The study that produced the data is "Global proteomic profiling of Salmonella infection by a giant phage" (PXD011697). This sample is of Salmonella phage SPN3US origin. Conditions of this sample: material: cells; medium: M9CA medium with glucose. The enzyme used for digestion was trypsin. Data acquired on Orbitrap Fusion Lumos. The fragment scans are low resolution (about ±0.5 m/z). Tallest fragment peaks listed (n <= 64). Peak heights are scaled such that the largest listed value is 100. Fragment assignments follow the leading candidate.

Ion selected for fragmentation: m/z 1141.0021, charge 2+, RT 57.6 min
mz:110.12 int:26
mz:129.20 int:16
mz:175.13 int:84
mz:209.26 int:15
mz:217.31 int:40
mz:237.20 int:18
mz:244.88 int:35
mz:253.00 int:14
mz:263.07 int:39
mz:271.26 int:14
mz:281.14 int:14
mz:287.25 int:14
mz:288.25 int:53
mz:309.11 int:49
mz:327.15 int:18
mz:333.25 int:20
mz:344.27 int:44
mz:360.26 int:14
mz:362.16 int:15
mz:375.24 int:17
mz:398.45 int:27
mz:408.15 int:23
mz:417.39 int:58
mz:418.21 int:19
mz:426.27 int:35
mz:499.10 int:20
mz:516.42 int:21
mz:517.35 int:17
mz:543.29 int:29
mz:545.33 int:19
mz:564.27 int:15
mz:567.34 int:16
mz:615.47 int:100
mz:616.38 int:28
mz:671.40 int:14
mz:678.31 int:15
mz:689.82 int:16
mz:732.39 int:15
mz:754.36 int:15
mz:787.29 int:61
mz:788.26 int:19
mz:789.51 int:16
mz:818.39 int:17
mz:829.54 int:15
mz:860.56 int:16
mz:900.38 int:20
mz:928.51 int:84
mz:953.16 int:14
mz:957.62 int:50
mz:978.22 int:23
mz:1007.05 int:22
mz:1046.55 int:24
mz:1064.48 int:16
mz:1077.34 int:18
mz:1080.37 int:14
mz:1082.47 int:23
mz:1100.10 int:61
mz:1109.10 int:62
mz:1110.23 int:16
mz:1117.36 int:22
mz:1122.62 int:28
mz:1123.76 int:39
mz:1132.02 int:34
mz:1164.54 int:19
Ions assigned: 175.13 y1, 288.25 y2, 417.39 y3, 516.42 y4, 615.47 y5, 957.62 y9, 928.51 y16(2+), 978.22 y17(2+), 1046.55 y18(2+), 327.15 b2, 426.27 b3, 678.31 b5, 1164.54 b9, 271.26 y2-NH3, 309.11 b2-H2O, 408.15 b3-H2O, 545.33 b4-H2O, 1132.02 p-H2O(2+), 110.12 Imm-H, 418.21 y3 M+1, 616.38 y5 M+1
Assignment: [Acetyl]-M[Oxidation]HVHDENNEC[Carbamidomethyl]GIGDVVEIR
Match confidence: 0.30